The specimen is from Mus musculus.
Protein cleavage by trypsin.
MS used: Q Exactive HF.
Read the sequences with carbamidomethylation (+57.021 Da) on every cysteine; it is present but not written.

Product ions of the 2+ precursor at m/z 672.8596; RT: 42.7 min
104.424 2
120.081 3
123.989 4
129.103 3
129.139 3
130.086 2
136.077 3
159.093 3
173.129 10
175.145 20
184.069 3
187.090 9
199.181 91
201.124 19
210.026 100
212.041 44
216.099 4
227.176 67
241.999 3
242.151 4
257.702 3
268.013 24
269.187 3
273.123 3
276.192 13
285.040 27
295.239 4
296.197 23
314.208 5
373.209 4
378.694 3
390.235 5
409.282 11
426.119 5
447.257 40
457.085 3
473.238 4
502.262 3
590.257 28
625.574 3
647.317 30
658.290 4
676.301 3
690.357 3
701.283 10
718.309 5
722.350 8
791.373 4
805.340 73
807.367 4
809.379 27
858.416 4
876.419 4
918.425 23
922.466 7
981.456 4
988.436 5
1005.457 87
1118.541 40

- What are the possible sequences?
  1. LLISLSQGNRDE: very high

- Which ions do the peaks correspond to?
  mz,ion
590.257,y5
718.309,y6
805.340,y7
918.425,y8
1005.457,y9
1118.541,y10
227.176,b2
701.283,y6-17
988.436,y9-17
409.282,b4-18
199.181,a2
173.129,int IS-28
201.124,int IS
216.099,int SQ
296.197,int LIS-18
314.208,int LIS

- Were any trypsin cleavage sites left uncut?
  1 missed, following R10.

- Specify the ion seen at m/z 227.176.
  m/z 227.176, ion b2, the first 2 residues (LL), charge 1+.

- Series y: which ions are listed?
  y5, y6, y7, y8, y9 and y10.